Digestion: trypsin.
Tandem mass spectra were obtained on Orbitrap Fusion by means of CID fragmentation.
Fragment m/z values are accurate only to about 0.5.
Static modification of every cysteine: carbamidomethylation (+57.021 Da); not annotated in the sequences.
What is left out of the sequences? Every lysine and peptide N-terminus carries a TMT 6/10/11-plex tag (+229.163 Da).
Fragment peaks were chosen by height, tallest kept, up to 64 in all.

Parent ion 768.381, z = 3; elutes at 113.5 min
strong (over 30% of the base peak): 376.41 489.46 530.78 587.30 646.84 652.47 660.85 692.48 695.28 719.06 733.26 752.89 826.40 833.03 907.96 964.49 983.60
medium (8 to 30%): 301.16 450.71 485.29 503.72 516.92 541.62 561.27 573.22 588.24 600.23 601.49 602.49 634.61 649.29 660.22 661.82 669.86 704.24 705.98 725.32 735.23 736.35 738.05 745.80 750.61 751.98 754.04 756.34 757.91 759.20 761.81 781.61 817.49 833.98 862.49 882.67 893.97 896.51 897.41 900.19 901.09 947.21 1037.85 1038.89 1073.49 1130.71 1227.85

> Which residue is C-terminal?
Residue: lysine (K).

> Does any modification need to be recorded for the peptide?
Modifications to report: none.

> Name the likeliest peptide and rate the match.
LCMHECLFSDEYLK
Match confidence: 99%
Alternative assignments: n/a

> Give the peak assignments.
y1 (376.41), b5^2+ (450.71), y2 (489.46), b6^2+ (530.78), b7^2+ (587.30), y3 (652.47), b8^2+ (660.85), b10-H2O^2+ (752.89), y4 (781.61), b11-H2O^2+ (817.49), b11^2+ (826.40), y5 (896.51), y5 isotope (897.41), b12^2+ (907.96), b13^2+ (964.49), y6 (983.60), y7 (1130.71)

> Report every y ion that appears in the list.
y1, y2, y3, y4, y5, y6 and y7.

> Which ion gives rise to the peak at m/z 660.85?
The signal at m/z 660.85 corresponds to b8^2+, namely the first 8 residues (LCMHECLF), charge 2+.